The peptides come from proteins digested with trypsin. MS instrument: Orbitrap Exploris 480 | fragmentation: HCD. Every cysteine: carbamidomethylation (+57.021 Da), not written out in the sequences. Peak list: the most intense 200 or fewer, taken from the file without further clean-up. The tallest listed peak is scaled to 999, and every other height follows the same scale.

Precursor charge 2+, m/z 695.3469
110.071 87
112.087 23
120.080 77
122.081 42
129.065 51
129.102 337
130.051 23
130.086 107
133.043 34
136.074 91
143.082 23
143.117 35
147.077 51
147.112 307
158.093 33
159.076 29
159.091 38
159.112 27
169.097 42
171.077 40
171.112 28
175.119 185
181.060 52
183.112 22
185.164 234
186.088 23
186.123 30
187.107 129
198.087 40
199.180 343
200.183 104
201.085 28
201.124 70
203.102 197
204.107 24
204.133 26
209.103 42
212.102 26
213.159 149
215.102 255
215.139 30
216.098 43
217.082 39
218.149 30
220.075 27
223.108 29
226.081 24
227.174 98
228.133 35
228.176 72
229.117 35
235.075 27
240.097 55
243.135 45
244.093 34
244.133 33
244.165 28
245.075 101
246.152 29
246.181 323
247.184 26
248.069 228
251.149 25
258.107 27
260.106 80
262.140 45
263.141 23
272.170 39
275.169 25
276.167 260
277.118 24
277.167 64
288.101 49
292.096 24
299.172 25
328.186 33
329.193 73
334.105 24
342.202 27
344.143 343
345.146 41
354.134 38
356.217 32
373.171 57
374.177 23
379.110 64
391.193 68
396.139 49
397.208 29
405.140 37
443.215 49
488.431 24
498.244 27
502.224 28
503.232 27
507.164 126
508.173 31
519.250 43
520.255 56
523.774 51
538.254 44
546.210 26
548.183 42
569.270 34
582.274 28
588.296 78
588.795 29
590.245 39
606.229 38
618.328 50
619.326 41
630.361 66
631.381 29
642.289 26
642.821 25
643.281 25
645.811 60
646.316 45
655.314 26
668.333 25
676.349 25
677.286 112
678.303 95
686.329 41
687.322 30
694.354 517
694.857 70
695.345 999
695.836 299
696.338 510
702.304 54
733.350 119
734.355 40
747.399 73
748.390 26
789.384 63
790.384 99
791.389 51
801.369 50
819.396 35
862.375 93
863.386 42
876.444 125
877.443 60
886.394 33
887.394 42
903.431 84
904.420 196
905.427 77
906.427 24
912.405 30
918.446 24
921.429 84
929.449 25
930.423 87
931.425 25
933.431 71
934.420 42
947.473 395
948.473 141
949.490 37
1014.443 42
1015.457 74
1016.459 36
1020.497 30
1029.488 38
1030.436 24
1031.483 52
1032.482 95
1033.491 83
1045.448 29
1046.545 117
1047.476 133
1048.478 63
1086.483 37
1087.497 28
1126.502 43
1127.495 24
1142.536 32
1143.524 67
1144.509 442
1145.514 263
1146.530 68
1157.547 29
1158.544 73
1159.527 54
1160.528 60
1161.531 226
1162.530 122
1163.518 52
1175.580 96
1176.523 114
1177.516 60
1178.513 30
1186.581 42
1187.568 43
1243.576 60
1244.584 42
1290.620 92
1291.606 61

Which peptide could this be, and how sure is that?
VDEVAEERTDVK
Confidence: near certain

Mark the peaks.
R-NH3 immonium at 112.087 | y1-H2O at 129.102 | y1-NH3 at 130.086 | y1 at 147.112 | a2 at 187.107 | b2 at 215.102 | y2 at 246.181 | y2 iso1 at 247.184 | b3 at 344.143 | b3 iso1 at 345.146 | b4 at 443.215 | internal ERTD at 502.224 | y9^2 at 523.774 | y10^2 at 588.296 | y10^2 iso1 at 588.795 | b6 at 643.281 | y11^2 at 645.811 | y11^2 iso1 at 646.316 | parent-H2O^2 at 686.329 | parent^2 at 695.345 | y6 at 747.399 | y7 at 876.444 | y7 iso1 at 877.443 | y8 at 947.473 | y8 iso1 at 948.473 | b9 at 1029.488 | y9 at 1046.545 | b10-H2O at 1126.502 | b10 at 1144.509 | b10 iso1 at 1145.514 | y10-NH3 at 1158.544 | y10 at 1175.580 | b11 at 1243.576 | b11 iso1 at 1244.584 | y11 at 1290.620